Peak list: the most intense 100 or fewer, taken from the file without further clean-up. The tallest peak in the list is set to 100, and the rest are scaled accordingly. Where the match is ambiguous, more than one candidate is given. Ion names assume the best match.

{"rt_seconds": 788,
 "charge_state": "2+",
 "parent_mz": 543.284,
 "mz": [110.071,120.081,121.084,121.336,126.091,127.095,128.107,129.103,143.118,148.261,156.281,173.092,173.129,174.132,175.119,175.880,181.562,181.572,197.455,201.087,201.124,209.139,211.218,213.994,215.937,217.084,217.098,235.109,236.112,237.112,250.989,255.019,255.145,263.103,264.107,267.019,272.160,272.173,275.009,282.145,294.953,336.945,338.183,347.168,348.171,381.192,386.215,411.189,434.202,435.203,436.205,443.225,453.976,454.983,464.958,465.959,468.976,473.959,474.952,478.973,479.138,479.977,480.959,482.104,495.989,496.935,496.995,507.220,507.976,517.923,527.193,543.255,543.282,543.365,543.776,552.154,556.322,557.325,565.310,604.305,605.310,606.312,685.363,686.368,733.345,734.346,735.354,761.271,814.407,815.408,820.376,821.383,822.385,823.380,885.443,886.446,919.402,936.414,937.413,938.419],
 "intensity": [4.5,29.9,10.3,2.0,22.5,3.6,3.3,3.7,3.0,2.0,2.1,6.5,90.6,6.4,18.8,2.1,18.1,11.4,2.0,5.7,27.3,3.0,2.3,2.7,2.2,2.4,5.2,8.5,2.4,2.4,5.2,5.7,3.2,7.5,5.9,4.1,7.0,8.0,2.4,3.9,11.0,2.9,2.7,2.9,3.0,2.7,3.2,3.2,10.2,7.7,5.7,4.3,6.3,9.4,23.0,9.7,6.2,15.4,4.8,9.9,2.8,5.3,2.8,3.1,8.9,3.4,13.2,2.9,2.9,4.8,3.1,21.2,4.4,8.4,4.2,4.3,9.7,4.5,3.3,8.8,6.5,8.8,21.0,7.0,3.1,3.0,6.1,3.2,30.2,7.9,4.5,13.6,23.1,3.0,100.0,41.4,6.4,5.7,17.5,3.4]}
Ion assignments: 175.119 = y1 +R; 272.173 = y2 +P; 386.215 = y3 +N; 556.322 = y4 +K(ac); 685.363 = y5 +E; 885.443 = y7 +AE; 443.225 = y7++; 201.124 = b2 +TV; 272.160 = b3 +A; 255.145 = y2-NH3; 173.129 = a2; 543.282 = parent++; 173.092 = internal-AE-CO; 201.087 = internal-AE; 126.091 = imm K(ac)-NH3; 143.118 = imm K(ac); 127.095 = imm K(ac)-NH3 13C; 174.132 = a2 13C; 557.325 = y4 13C; 686.368 = y5 13C; 886.446 = y7 13C
Possible sequences: {"TVAEEK(ac)NPR": 0.99}
PTMs: acetylation on K6
Molecular formula: C45H76N14O17
Calculated mass: 1084.5513 Da
Bond coverage: 7 of 8
From protein: Peptidyl-prolyl isomerase CWC27 (CWC27, Q02770)
Location: 73-81
Precursor neutral mass: 1084.553 Da
Stretches of unproven order: T1-V2

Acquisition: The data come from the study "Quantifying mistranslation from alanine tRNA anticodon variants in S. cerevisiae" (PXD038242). The sample was obtained from Saccharomyces cerevisiae. The sample: material: cells; medium: medium lacking leucine and uracil. Proteins were subjected to digestion with trypsin. Recorded with HCD fragmentation (instrument: Orbitrap Eclipse).